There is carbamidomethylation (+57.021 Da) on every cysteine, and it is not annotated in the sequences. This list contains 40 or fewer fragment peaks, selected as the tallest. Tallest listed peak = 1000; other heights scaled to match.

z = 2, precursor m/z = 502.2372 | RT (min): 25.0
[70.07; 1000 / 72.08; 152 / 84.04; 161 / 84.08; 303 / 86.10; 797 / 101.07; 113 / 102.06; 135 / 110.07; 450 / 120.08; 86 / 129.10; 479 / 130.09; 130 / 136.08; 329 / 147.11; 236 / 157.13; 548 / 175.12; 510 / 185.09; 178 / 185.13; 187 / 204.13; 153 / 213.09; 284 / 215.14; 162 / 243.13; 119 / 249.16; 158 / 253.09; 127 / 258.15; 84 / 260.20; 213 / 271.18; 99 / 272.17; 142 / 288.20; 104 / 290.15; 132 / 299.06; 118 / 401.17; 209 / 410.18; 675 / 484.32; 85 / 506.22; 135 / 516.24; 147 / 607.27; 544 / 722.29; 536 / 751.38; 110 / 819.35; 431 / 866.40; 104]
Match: ALPDTSEDR
Confidence: 99%
Elemental formula: C40H66N12O18 | Monoisotopic mass: 1002.4618 Da | Explained intensity: 59% | Bonds covered: 6 of 8 | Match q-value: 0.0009 | From protein: Striatin (Strn, O55106) | Residues: 271-279 | Taxon: Mus musculus | Observed mass: 1002.460 Da | Order not fixed by the main ion series: A1-L2, S6-E7
Labelled peaks:
[70.07; 1000 imm(P) / 72.08; 152 none / 84.04; 161 imm(E-H2O) / 84.08; 303 none / 86.10; 797 imm(L/I) / 101.07; 113 none / 102.06; 135 imm(E) / 110.07; 450 none / 120.08; 86 none / 129.10; 479 none / 130.09; 130 none / 136.08; 329 none / 147.11; 236 none / 157.13; 548 a2 / 175.12; 510 y1 / 185.09; 178 PD-CO internal / 185.13; 187 b2 / 204.13; 153 none / 213.09; 284 PD internal / 215.14; 162 none / 243.13; 119 none / 249.16; 158 none / 253.09; 127 none / 258.15; 84 none / 260.20; 213 none / 271.18; 99 none / 272.17; 142 none / 288.20; 104 none / 290.15; 132 y2 / 299.06; 118 none / 401.17; 209 none / 410.18; 675 y7²⁺ / 484.32; 85 none / 506.22; 135 y4 / 516.24; 147 none / 607.27; 544 y5 / 722.29; 536 y6 / 751.38; 110 none / 819.35; 431 y7 / 866.40; 104 none]

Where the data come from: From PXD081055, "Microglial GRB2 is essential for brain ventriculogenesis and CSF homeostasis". Sample species: Mus musculus. Sample conditions: material: whole brain; genotype: microglia-specific Grb2 knockout (Cx3cr1-Cre Grb2 fl/fl); health: hydrocephalus. Digested with trypsin. Instrument: Q Exactive Plus, HCD.